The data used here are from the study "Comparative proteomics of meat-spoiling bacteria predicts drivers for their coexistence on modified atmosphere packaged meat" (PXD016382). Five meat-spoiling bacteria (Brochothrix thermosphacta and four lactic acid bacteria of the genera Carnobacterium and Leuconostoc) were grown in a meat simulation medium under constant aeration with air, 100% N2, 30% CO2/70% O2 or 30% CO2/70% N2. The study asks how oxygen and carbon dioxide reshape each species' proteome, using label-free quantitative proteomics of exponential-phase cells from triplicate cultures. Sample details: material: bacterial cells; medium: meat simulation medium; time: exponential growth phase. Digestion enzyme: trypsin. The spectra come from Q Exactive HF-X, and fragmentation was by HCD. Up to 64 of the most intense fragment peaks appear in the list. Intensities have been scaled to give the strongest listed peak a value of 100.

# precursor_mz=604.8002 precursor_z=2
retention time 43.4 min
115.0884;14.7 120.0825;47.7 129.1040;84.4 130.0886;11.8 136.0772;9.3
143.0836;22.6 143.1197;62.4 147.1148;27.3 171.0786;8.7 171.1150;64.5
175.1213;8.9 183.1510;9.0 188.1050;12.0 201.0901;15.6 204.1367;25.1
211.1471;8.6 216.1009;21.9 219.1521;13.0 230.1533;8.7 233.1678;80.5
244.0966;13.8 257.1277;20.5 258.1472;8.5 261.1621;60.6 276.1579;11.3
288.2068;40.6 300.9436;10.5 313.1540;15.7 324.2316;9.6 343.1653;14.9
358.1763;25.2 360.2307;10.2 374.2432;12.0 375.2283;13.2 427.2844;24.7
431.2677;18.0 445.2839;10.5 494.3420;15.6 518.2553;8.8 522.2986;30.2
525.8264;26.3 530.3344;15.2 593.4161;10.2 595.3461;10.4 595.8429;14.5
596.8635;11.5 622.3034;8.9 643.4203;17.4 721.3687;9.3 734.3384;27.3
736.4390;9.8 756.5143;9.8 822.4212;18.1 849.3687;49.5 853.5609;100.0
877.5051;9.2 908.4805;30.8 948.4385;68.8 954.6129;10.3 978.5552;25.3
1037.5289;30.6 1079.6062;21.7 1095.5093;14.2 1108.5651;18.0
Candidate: IFVDTDDDIR (0.99)
Formula: C52H81N13O20; Calculated monoisotopic mass: 1207.5721 Da; Share of listed intensity explained: 27%; Bond coverage: 6 of 9; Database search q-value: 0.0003; Order taken from the database: T5-D8
Ions assigned: 120.0825 immonium F; 175.1213 y1+; 233.1678 a2+; 261.1621 b2+; 288.2068 y2+; 360.2307 b3+; 734.3384 y6+; 849.3687 y7+; 948.4385 y8+; 1095.5093 y9+
Likely also present: VAEGDTIFVEK/2 at m/z 604.32, with 147.1148 y1+; 171.1150 b2+; 276.1579 y2+; 375.2283 y3+; 522.2986 y4+; 908.4805 y8+; 1037.5289 y9+; 1108.5651 y10+